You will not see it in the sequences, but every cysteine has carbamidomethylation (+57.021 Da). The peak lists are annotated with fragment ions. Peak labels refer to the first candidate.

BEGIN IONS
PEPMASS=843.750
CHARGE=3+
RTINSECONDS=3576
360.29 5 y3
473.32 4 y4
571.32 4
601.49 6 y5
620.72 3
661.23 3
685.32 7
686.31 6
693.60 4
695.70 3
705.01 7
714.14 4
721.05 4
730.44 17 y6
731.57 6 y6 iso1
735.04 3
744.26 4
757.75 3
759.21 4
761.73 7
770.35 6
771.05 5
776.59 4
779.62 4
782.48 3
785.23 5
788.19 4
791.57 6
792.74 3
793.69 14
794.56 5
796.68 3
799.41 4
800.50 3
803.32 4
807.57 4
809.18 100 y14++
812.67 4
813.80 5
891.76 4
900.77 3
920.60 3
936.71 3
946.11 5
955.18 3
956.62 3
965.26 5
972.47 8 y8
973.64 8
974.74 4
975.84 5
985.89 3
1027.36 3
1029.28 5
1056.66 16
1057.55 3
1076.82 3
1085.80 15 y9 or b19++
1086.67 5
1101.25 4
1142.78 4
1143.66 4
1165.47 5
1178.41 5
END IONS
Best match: TVEFYADSSKQTSIEIEQLNAR (0.98)
Modifications: none; Calculated mass: 2528.2395 Da; Intensity explained: 38%; Species: Drosophila melanogaster; Observed mass: 2528.228 Da

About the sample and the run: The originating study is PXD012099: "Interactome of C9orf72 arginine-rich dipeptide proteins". Taxonomy: Drosophila melanogaster. Digested with trypsin. Fragmentation was carried out by CID, with LTQ Orbitrap Velos as the instrument. Fragment masses are of low resolution, good to about 0.5 m/z.